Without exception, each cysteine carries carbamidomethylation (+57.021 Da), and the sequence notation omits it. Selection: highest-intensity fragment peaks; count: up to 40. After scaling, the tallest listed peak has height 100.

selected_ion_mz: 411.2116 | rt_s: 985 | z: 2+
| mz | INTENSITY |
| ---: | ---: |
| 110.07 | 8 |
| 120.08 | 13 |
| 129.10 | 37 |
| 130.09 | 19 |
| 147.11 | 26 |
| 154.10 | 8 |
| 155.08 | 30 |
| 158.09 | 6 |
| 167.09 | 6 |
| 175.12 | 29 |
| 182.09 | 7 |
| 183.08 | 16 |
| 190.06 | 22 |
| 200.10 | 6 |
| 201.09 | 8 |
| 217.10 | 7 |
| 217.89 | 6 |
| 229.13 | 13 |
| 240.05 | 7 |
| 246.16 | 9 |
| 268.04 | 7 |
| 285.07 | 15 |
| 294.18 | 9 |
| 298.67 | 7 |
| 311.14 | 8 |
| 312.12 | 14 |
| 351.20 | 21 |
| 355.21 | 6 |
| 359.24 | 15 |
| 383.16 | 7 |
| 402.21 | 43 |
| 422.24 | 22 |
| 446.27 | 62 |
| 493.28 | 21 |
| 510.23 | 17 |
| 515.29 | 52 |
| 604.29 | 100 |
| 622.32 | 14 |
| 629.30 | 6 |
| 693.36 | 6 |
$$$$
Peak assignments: {"147.11": "y1", "294.18": "y2", "351.20": "y3", "422.24": "y4", "493.28": "y5", "622.32": "y6", "693.36": "y7", "200.10": "b2", "129.10": "y1-H2O", "130.09": "y1-NH3", "182.09": "b2-H2O", "183.08": "b2-NH3", "311.14": "b3-H2O", "312.12": "b3-NH3", "383.16": "b4-NH3", "510.23": "b6-H2O", "402.21": "p-H2O++", "120.08": "imm(F)"}
Putative peptide: QAEAAGFK - 99%
Elemental formula: C36H56N10O12 | Monoisotopic mass: 820.4079 Da | Precursor mass error: +0.9 ppm | Bond coverage: 7 of 7 | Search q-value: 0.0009 | Observed mass: 820.409 Da

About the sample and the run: Taxonomy: Homo sapiens. Proteins were cut into peptides with trypsin. Which instrument and fragmentation? Q Exactive and HCD.